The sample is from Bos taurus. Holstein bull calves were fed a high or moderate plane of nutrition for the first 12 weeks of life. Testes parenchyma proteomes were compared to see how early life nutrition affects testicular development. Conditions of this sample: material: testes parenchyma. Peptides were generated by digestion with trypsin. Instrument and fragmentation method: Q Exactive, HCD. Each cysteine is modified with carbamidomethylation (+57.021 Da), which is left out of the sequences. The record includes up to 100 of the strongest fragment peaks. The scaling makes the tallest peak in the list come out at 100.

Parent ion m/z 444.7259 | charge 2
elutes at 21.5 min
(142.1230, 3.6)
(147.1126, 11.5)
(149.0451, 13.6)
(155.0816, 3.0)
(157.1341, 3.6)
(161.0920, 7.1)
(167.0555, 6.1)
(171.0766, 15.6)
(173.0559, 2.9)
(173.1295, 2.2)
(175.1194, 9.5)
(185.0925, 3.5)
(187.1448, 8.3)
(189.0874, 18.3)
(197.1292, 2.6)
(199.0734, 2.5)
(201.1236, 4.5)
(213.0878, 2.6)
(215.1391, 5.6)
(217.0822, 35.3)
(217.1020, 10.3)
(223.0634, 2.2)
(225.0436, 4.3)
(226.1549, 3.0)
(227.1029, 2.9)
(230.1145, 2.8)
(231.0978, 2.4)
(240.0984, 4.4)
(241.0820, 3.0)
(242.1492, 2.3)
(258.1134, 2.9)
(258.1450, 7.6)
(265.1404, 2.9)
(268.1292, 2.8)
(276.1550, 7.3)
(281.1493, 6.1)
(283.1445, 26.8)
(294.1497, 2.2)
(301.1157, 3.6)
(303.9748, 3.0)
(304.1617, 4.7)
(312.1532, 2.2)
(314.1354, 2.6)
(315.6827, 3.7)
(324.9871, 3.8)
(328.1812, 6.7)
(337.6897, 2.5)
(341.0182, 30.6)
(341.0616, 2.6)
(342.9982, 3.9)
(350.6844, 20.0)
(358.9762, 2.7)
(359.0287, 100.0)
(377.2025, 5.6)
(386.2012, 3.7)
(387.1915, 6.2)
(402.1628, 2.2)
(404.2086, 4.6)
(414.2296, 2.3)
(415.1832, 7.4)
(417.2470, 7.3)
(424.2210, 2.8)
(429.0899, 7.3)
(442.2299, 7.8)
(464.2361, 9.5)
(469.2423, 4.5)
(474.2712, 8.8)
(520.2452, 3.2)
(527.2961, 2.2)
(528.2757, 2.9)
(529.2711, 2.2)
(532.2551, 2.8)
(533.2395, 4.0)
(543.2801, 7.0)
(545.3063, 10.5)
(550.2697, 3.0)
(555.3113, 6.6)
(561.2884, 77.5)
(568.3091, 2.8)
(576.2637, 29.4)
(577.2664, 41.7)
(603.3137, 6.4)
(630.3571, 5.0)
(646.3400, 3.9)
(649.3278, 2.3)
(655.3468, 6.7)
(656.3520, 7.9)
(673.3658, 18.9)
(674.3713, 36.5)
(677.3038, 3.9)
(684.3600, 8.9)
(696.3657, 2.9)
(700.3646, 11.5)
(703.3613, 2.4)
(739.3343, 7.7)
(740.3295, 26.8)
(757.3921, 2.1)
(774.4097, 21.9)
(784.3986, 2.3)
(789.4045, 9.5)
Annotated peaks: 350.68 is y6++; 189.09 is b2; 171.08 is b2-H2O; 700.36 is y6; 175.12 is y1; 474.27 is y4; 258.15 is a3; 415.18 is b4; 417.25 is y3; 161.09 is a2; 603.31 is y5; 387.19 is a4; 304.16 is y2; 268.13 is b3-H2O
Hits: {"TSPEGLER": "90%"}
Molecular formula: C36H61N11O15
Precursor mass error: +2.7 ppm
Protein match: Probable RNA polymerase II nuclear localization protein SLC7A6OS (SLC7A6OS, Q1JQE2)
Organism: Bos taurus
Precursor neutral mass: 887.437 Da
Order not shown by the fragments: T1-S2